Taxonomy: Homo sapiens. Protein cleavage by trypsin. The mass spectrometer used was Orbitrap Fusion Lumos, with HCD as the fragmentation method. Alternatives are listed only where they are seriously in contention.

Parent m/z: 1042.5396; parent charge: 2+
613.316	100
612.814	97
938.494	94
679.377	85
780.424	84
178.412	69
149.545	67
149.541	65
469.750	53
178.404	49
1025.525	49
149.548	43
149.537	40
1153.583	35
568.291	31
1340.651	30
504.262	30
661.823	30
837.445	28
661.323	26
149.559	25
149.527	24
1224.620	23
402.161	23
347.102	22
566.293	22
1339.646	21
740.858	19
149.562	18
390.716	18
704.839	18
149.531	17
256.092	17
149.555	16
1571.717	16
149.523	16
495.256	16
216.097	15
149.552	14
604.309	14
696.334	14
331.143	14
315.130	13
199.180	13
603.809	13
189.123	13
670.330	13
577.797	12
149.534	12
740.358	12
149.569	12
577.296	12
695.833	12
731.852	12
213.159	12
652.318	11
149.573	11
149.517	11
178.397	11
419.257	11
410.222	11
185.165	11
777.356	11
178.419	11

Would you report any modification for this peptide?
Yes. On the peptide: a TMTpro tag on the N-terminus, oxidation on M2 and carbamidomethylation on C11.

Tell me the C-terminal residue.
Alanine, A.

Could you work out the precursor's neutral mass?
2083.065 Da, the result of (m/z minus 1.00728) times 2.

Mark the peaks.
y2 at 189.12 | b1 at 419.26 | b2 at 566.29 | b3 at 679.38 | b4 at 780.42 | b5 at 837.45 | b6 at 938.49 | b7 at 1025.53 | b8 at 1153.58 | b9 at 1224.62 | b10 at 1339.65 | int. QAD at 315.13 | int. C[+57.0215]AV at 331.14 | int. ADC[+57.0215] at 347.10 | int. SQAD at 402.16 | b10 iso1 at 1340.65

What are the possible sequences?
[+304.2071]-NM[+15.9949]ITGTSQADC[+57.0215]AVLIVA (99%)

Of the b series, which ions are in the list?
b1, b2, b3, b4, b5, b6, b7, b8, b9 and b10.

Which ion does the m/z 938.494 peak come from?
The peak at m/z 938.494 is the ion b6, which here means the first 6 residues (NMITGT), charge 1+.

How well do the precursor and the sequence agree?
The deviation from the calculated m/z of 1042.5380 is +1.5 ppm.

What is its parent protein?
Elongation factor 1-alpha 1 (EEF1A1, P68104), residues 101 to 117 (not unique: other genes encoding it, 2).